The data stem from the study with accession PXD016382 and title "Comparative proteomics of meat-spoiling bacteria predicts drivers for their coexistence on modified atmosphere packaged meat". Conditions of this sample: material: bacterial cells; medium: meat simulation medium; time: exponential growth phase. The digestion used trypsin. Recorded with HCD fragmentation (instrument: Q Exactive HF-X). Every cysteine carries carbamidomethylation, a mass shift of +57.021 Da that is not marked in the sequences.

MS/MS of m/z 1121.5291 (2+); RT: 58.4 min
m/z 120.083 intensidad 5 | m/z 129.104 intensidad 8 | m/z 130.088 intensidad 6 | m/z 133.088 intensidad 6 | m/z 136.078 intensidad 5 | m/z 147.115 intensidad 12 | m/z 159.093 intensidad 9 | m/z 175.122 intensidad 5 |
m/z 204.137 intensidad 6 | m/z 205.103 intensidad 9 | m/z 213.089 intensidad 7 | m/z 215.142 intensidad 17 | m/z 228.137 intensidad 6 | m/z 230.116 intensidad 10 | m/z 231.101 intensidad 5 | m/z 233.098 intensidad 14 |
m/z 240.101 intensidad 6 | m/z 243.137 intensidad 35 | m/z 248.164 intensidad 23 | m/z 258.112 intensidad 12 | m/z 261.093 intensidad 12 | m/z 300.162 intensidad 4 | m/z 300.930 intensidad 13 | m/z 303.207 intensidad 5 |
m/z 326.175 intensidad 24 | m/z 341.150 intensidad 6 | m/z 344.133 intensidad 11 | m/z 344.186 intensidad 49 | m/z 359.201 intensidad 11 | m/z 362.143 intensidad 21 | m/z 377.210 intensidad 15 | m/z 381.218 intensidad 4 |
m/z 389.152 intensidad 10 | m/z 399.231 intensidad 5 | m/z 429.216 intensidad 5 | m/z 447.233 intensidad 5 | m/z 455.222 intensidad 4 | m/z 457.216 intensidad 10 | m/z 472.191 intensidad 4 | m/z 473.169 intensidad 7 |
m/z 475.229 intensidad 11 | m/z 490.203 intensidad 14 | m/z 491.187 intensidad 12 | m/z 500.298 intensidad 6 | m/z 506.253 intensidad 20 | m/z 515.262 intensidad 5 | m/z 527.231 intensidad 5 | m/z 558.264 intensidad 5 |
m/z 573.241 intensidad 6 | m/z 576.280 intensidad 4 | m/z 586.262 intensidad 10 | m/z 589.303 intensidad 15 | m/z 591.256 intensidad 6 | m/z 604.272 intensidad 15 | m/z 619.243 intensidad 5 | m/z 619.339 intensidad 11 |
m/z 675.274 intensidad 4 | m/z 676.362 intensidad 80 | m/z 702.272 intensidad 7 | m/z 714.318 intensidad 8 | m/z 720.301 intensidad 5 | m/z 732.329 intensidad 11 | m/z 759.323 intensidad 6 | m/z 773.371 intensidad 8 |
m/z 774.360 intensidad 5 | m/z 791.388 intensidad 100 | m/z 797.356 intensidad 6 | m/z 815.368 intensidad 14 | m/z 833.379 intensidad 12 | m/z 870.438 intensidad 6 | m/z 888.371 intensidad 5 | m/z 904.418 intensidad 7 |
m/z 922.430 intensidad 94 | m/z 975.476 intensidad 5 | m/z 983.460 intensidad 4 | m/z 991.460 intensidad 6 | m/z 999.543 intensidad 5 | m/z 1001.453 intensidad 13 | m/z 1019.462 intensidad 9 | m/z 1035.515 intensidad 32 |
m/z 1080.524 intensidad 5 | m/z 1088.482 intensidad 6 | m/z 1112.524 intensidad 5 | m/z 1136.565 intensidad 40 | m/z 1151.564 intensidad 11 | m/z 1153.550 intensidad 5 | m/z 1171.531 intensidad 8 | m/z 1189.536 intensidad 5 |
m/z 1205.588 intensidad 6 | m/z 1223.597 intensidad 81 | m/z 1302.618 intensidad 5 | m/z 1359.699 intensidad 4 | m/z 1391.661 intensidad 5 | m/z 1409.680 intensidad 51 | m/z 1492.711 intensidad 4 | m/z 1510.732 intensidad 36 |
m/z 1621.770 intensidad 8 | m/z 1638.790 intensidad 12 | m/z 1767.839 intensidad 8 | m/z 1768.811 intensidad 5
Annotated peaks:
147.12: y(1) +K
248.16: y(2) +T
377.21: y(3) +E
506.25: y(4) +E
619.34: y(5) +L
676.36: y(6) +G
791.39: y(7) +N[Deamidated]
922.43: y(8) +M
1035.52: y(9) +I
1136.57: y(10) +T
1223.60: y(11) +S
1409.68: y(12) +W
1510.73: y(13) +T
1638.79: y(14) +Q
1767.84: y(15) +E
243.14: b(2) +IE
344.19: b(3) +T
475.23: b(4) +M
604.27: b(5) +E
732.33: b(6) +Q
833.38: b(7) +T
1019.46: b(8) +W
129.10: y(1)-H2O
130.09: y(1)-NH3
359.20: y(3)-H2O
773.37: y(7)-H2O
774.36: y(7)-NH3
904.42: y(8)-H2O
1205.59: y(11)-H2O
1391.66: y(12)-H2O
1492.71: y(13)-H2O
1621.77: y(14)-NH3
991.46: y(17)-H2O++
326.18: b(3)-H2O
457.22: b(4)-H2O
586.26: b(5)-H2O
714.32: b(6)-H2O
815.37: b(7)-H2O
1001.45: b(8)-H2O
1088.48: b(9)-H2O
1189.54: b(10)-H2O
1302.62: b(11)-H2O
215.14: a(2)
447.23: a(4)
576.28: a(5)
1112.52: parent-H2O++
205.10: int TM-CO
213.09: int ET-H2O
230.12: int QT
231.10: int ET
233.10: int TM
240.10: int EQ-H2O
258.11: int EQ
261.09: int ME
300.16: int GLE
344.13: int ETM-H2O
362.14: int ETM
389.15: int MEQ
490.20: int TMEQ
491.19: int ETME
159.09: imm. W
Likeliest peptide: IETMEQTWSTIMN[Deamidated]GLEETK
Certainty: very strong, 99%
Modifications: deamidation on N13; Elemental formula: C95H152N22O36S2; Theoretical neutral mass: 2241.0181 Da; Matched intensity: 83%; Backbone bonds with an ion: 17 of 18; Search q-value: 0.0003; Species: Carnobacterium maltaromaticum; Order not shown by the fragments: I1-E2